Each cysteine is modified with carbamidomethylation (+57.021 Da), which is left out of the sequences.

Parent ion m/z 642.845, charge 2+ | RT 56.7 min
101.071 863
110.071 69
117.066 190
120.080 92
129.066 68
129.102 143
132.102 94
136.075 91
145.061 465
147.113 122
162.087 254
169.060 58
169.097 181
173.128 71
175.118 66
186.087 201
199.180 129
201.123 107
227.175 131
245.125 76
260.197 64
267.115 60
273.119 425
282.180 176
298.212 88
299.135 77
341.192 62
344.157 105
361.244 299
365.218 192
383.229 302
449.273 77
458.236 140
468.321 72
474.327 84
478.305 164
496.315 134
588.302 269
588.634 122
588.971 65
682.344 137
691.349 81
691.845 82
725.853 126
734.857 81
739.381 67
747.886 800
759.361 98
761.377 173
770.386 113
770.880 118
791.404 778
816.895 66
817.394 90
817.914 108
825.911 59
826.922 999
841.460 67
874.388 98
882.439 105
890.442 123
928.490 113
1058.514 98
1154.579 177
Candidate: LLALDSVDPEGR
Estimated confidence: 80%
Observed mass: 1283.675 Da
Annotated peaks:
175.118	y1
199.180	a2
227.175	b2
298.212	b3
344.157	y3-NH3
458.236	y4
759.361	y7
874.388	y8
1058.514	y10

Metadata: Species sampled: Homo sapiens. Conditions of this sample: material: frontal cortex; clinical group: normal. The enzyme used for digestion was trypsin. Fragmentation: HCD; instrument: Q Exactive HF.